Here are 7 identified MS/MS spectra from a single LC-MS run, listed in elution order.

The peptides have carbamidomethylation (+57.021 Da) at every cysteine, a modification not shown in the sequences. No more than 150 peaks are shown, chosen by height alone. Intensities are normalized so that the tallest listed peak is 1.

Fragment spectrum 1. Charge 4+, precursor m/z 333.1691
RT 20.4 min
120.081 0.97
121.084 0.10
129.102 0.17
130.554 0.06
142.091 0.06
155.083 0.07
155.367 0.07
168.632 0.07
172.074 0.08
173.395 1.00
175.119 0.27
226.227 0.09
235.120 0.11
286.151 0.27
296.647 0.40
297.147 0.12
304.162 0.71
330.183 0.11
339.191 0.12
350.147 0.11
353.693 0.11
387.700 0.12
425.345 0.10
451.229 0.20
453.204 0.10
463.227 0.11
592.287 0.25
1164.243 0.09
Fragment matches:
* 175.119 = y1 +R
* 304.162 = y2 +E
* 451.229 = y3 +F
* 592.287 = b6
* 296.647 = b6(2+)
* 286.151 = y2-H2O
* 387.700 = b8-H2O(2+)
* 235.120 = int PH
* 350.147 = int PHD
* 463.227 = int PHDL
* 120.081 = immonium F
* 121.084 = immonium F+i
* 297.147 = b6(2+)+i
Proposed sequence: GGKPHDLSSFER
Conf.: probable
Molecular formula: C57H88N18O19; Matched intensity: 62%; Cleavages seen: 4 of 11

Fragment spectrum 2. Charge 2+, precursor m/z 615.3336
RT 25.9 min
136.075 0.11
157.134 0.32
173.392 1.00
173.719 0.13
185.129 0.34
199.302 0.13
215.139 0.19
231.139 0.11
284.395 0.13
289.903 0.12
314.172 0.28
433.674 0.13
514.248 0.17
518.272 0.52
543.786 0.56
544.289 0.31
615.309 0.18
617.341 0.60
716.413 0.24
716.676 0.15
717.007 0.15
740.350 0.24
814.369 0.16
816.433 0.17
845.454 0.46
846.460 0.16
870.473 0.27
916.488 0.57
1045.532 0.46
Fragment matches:
* 716.413 = y6
* 845.454 = y7 +E
* 1045.532 = y9 +AE
* 185.129 = b2 +LA
* 514.248 = b5 +AEE
* 157.134 = a2
* 846.460 = y7+i
Proposed sequence: LAAEEKADRAR
Conf.: probable
Molecular formula: C50H88N18O18; Matched intensity: 26%; Cleavages seen: 3 of 10

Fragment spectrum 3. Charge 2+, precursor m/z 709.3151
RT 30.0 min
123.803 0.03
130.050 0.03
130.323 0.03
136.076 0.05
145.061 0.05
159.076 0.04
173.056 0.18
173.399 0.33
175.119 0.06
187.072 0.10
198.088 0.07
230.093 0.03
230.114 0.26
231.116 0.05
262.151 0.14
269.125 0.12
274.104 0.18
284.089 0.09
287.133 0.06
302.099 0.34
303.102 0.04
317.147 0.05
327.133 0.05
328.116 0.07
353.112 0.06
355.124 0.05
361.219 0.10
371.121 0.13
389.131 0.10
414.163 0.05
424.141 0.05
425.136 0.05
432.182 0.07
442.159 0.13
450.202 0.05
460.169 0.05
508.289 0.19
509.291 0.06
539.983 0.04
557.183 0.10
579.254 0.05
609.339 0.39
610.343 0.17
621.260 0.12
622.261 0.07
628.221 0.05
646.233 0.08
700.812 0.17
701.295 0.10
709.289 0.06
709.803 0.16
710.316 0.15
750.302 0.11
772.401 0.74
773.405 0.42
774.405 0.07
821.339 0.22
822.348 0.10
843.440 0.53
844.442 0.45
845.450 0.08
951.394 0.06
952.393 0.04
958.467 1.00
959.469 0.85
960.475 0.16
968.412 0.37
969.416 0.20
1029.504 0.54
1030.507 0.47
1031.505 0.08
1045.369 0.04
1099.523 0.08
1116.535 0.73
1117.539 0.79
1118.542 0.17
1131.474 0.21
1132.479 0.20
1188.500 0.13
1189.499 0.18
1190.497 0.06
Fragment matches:
* 175.119 = y1 +R
* 262.151 = y2 +S
* 361.219 = y3 +V
* 508.289 = y4 +F
* 609.339 = y5 +T
* 772.401 = y6 +Y
* 843.440 = y7 +A
* 958.467 = y8 +D
* 1029.504 = y9 +A
* 1116.535 = y10 +S
* 173.056 = b2 +DG
* 302.099 = b3 +E
* 389.131 = b4 +S
* 460.169 = b5 +A
* 646.233 = b7 +DA
* 284.089 = b3-H2O
* 371.121 = b4-H2O
* 442.159 = b5-H2O
* 557.183 = b6-H2O
* 628.221 = b7-H2O
* 145.061 = a2
* 274.104 = a3
* 159.076 = int SA
* 187.072 = int GE
* 136.076 = immonium Y
* 303.102 = b3+i
* 509.291 = y4+i
* 610.343 = y5+i
* 773.405 = y6+i
* 774.405 = y6+2i
* 844.442 = y7+i
* 845.450 = y7+2i
* 959.469 = y8+i
* 960.475 = y8+2i
* 1030.507 = y9+i
* 1031.505 = y9+2i
* 1117.539 = y10+i
* 1118.542 = y10+2i
Proposed sequence: DGESADAYTFVSR
Conf.: confident
Molecular formula: C60H88N16O24; Matched intensity: 69%; Cleavages seen: 11 of 12

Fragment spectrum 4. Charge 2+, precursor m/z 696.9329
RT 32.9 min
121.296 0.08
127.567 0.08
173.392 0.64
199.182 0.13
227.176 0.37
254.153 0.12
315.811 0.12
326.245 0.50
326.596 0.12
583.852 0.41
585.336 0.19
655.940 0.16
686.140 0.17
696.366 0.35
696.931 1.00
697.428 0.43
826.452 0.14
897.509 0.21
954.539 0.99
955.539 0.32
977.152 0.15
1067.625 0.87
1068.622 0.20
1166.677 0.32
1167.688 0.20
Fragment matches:
* 585.336 = y5
* 897.509 = y8 +AQL
* 954.539 = y9 +G
* 1067.625 = y10 +L
* 583.852 = y11(2+) +V
* 227.176 = b2 +IL
* 326.245 = b3 +V
* 199.182 = a2
* 696.931 = precursor(2+)
* 697.428 = precursor(2+)+i
* 955.539 = y9+i
* 1068.622 = y10+i
Proposed sequence: ILVLGAQLSTIHK
Conf.: probable
Molecular formula: C64H113N17O17; Matched intensity: 68%; Cleavages seen: 5 of 12

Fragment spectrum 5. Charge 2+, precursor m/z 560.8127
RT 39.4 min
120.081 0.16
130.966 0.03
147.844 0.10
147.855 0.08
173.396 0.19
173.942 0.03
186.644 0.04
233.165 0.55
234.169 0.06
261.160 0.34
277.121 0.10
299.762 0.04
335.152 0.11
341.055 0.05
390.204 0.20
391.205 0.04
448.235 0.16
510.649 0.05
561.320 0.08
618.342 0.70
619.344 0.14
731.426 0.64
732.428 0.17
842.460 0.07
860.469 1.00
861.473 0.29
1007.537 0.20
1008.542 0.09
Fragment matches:
* 335.152 = y2 +CR
* 448.235 = y3 +I
* 618.342 = y5 +GL
* 731.426 = y6 +L
* 860.469 = y7 +E
* 1007.537 = y8 +F
* 261.160 = b2 +LF
* 390.204 = b3 +E
* 842.460 = y7-H2O
* 233.165 = a2
* 277.121 = int FE
* 120.081 = immonium F
* 234.169 = a2+i
* 391.205 = b3+i
* 619.344 = y5+i
* 732.428 = y6+i
* 861.473 = y7+i
* 1008.542 = y8+i
Proposed sequence: LFELGLICR
Conf.: confident
Molecular formula: C51H85N13O13S; Matched intensity: 88%; Cleavages seen: 6 of 8

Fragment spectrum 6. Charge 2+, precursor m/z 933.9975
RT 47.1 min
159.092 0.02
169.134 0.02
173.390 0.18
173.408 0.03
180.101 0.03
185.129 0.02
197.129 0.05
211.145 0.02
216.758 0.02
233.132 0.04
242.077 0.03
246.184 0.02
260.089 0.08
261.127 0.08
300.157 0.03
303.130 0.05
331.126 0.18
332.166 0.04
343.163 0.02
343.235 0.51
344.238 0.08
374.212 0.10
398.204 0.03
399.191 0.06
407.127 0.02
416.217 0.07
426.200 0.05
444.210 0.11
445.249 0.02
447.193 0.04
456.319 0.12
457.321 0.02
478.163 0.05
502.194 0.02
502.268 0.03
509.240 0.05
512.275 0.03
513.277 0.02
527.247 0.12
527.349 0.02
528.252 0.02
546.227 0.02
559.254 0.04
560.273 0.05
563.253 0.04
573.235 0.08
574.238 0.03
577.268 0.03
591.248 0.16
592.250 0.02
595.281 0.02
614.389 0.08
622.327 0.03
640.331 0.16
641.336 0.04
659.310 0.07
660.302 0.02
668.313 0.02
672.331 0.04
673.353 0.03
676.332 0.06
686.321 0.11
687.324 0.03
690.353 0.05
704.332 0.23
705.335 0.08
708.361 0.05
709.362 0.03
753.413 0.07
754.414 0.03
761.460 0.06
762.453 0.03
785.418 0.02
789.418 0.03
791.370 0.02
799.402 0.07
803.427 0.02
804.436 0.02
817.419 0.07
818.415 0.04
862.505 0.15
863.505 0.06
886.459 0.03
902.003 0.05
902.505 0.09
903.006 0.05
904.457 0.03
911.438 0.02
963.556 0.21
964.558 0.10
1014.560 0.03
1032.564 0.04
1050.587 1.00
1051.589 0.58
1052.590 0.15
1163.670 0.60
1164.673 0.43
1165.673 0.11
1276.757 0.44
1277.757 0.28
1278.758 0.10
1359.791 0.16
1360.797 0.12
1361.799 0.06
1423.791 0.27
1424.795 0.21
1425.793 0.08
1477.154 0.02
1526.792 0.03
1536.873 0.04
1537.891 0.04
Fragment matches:
* 246.184 = y2 +VK
* 343.235 = y3 +P
* 456.319 = y4 +L
* 614.389 = y6 +SA
* 761.460 = y7 +F
* 862.505 = y8 +T
* 963.556 = y9 +T
* 1050.587 = y10 +S
* 1163.670 = y11 +I
* 1276.757 = y12 +L
* 1423.791 = y13 +M[+15.9949]
* 1536.873 = y14 +L
* 260.089 = b3 +GSD
* 331.126 = b4 +A
* 444.210 = b5 +L
* 591.248 = b6 +M[+15.9949]
* 704.332 = b7 +L
* 817.419 = b8 +I
* 1359.791 = y13-CH4SO
* 242.077 = b3-H2O
* 426.200 = b5-H2O
* 527.247 = b6-CH4SO
* 573.235 = b6-H2O
* 640.331 = b7-CH4SO
* 686.321 = b7-H2O
* 753.413 = b8-CH4SO
* 799.402 = b8-H2O
* 303.130 = a4
* 416.217 = a5
* 563.253 = a6
* 676.332 = a7
* 789.418 = a8
* 902.003 = precursor-CH4SO(2+)
* 169.134 = int PV-CO
* 185.129 = int AL
* 197.129 = int PV
* 211.145 = int LP
* 233.132 = int LM[+15.9949]-CO
* 261.127 = int LM[+15.9949]
* 300.157 = int DAL
* 332.166 = int ALM[+15.9949]
* 374.212 = int LM[+15.9949]L
* 445.249 = int ALM[+15.9949]L
* 447.193 = int DALM[+15.9949]
* 344.238 = y3+i
* 457.321 = y4+i
* 528.252 = b6-CH4SO+i
* 574.238 = b6-H2O+i
* 592.250 = b6+i
* 641.336 = b7-CH4SO+i
* 687.324 = b7-H2O+i
* 705.335 = b7+i
* 754.414 = b8-CH4SO+i
* 863.505 = y8+i
* 902.505 = precursor-CH4SO(2+)+i
* 903.006 = precursor-CH4SO(2+)+2i
* 964.558 = y9+i
* 1051.589 = y10+i
* 1052.590 = y10+2i
* 1164.673 = y11+i
* 1165.673 = y11+2i
* 1277.757 = y12+i
* 1278.758 = y12+2i
* 1360.797 = y13-CH4SO+i
* 1361.799 = y13-CH4SO+2i
* 1424.795 = y13+i
* 1425.793 = y13+2i
Proposed sequence: GSDALM[+15.9949]LISTTFSALPVK
Conf.: confident
Molecular formula: C83H139N19O27S; Matched intensity: 85%; Cleavages seen: 13 of 17

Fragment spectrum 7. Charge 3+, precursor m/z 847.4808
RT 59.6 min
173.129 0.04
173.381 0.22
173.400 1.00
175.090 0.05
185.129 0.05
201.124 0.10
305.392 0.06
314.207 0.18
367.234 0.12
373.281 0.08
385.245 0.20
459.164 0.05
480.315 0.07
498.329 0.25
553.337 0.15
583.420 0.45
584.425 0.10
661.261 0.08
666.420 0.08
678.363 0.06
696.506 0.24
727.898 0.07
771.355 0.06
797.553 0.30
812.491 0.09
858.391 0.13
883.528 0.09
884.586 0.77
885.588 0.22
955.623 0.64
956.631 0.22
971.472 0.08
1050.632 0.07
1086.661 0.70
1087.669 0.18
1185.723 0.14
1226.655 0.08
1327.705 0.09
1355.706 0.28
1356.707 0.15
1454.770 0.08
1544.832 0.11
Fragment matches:
* 373.281 = y3 +LLK
* 583.420 = y5 +PI
* 696.506 = y6 +L
* 797.553 = y7 +T
* 884.586 = y8 +S
* 955.623 = y9 +A
* 1086.661 = y10 +M
* 1185.723 = y11 +V
* 1544.832 = y14 +DDE
* 201.124 = b2 +SL
* 314.207 = b3 +L
* 385.245 = b4 +A
* 498.329 = b5 +L
* 812.491 = b8 +SVQ
* 883.528 = b9 +A
* 1226.655 = b12 +LDD
* 1355.706 = b13 +E
* 1454.770 = b14 +V
* 367.234 = b4-H2O
* 480.315 = b5-H2O
* 666.420 = b7-H2O
* 173.129 = a2
* 1327.705 = a13
* 185.129 = int LA
* 584.425 = y5+i
* 885.588 = y8+i
* 956.631 = y9+i
* 1087.669 = y10+i
* 1356.707 = b13+i
Proposed sequence: SLLALSVQALDDEVMASTLPILLK
Conf.: confident
Molecular formula: C114H198N26O36S; Matched intensity: 74%; Cleavages seen: 16 of 23

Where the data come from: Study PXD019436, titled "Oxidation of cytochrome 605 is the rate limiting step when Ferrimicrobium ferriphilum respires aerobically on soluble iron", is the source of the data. This sample is of Ferrimicrobium acidiphilum DSM 19497 origin. Experimental condition: run type: fraction series; strain: DSM 19497; material: cells; fraction: basic reverse phase fraction 05. Protease: trypsin. Spectra were acquired by HCD fragmentation; the instrument was Orbitrap Fusion.